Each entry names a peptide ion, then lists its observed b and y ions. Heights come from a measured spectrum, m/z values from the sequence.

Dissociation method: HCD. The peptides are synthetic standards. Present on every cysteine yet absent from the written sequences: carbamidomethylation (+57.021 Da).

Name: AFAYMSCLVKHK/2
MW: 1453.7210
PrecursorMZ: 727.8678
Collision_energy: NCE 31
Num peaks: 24
147.113 12 y1
219.113 100 b2
284.172 42 y2
290.150 86 b3
412.267 30 y3
436.245 5 y7++
453.213 15 b4
501.765 11 y8++
511.335 14 y4
583.296 35 y9++
584.254 4 b5
618.815 40 y10++
624.419 6 y5
654.815 1 b11++
671.286 1 b6
692.349 14 y11++
784.450 16 y6
831.316 2 b7
871.482 62 y7
944.400 3 b8
1002.522 60 y8
1043.469 3 b9
1165.586 34 y9
1236.623 34 y10

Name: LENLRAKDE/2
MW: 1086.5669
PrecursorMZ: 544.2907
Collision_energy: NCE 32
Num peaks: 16
148.060 37 y1
243.134 25 b2
263.087 15 y2
349.203 2 b6++
357.177 5 b3
413.251 7 b7++
423.227 13 y7++
470.764 28 b8++
618.321 10 y5
626.362 7 b5
697.399 4 b6
731.405 100 y6
825.494 24 b7
845.448 61 y7
940.521 6 b8
974.490 31 y8

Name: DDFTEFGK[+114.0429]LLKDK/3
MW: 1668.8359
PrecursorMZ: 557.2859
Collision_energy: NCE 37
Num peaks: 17
147.113 69 y1
231.061 85 b2
262.140 100 y2
378.130 10 b3
390.235 79 y3
429.774 9 y6++
458.285 30 y7++
503.319 75 y4
531.819 89 y8++
596.340 36 y9++
616.403 75 y5
646.864 87 y10++
720.398 32 y11++
858.541 27 y6
915.562 92 y7
1062.631 81 y8
1191.673 22 y9

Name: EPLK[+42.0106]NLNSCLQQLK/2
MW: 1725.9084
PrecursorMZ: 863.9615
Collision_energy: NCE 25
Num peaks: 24
147.113 19 y1
227.103 2 b2
260.197 25 y2
388.255 32 y3
510.292 11 b4
516.314 29 y4
624.335 3 b5
629.398 16 y5
694.372 32 y11++
734.367 6 b12++
737.419 9 b6
750.914 23 y12++
789.429 21 y6
799.440 18 y13++
851.462 3 b7
876.461 57 y7
990.504 92 y8
1098.525 2 b9
1103.588 55 y9
1211.609 7 b10
1217.631 100 y10
1339.667 3 b11
1387.736 20 y11
1500.820 3 y12